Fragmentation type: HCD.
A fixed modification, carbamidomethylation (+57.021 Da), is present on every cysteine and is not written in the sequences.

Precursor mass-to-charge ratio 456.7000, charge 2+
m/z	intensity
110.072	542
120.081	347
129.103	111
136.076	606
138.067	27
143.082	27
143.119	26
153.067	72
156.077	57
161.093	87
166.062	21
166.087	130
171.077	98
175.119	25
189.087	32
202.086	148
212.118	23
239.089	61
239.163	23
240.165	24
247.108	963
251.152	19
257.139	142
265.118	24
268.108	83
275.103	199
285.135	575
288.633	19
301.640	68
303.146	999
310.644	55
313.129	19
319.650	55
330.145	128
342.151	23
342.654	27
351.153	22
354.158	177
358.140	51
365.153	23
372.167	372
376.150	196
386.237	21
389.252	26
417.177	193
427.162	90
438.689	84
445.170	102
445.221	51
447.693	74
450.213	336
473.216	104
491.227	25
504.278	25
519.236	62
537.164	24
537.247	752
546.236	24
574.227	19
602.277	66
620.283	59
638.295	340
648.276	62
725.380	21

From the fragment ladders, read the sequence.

The 2+ precursor ion, m/z 456.7000, has neutral mass 911.385 Da.

y series, read from the C-terminus, beginning at water plus a proton (19.018):
y1 166.087: +147.069 = F
y2 303.146: +137.059 = H
y3 450.213: +147.067 = F
y4 537.247: +87.034 = S
y5 638.295: +101.048 = T
From the last y ion to the intact peptide (MH+): 274.10 = residues not identified by this step

The b series goes from the N-terminus, and its starting value is a proton (1.007):
b? 275.103: +274.096 = residues not identified by this step
b? 376.150: +101.047 = T

Combined: [274.096 Da]TSFHF. These steps give only the mass of each gap.

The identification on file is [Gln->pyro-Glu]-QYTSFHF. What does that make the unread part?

- [Gln->pyro-Glu]-QY: calculated 274.095, observed 274.096
Its calculated mass is 911.381 Da, and the precursor gives 911.385.

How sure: 0.98
Explained peaks: y1 (166.087); y2 (303.146); y3 (450.213); y4 (537.247); y5 (638.295); y5++ (319.650); b2 (275.103); b3 (376.150); y2-H2O (285.135); y4-H2O (519.236); y5-H2O (620.283); y5-H2O++ (310.644); b3-H2O (358.140); b4-H2O (445.170); b6-H2O++ (365.153); a2 (247.108); p-H2O++ (447.693); int. TS-CO (161.093); int. TS-H2O (171.077); int. TS (189.087); int. YT (265.118); int. SFH-H2O (354.158); int. SFH (372.167); int. TSFH (473.216); H immonium (110.072); F immonium (120.081); Y immonium (136.076)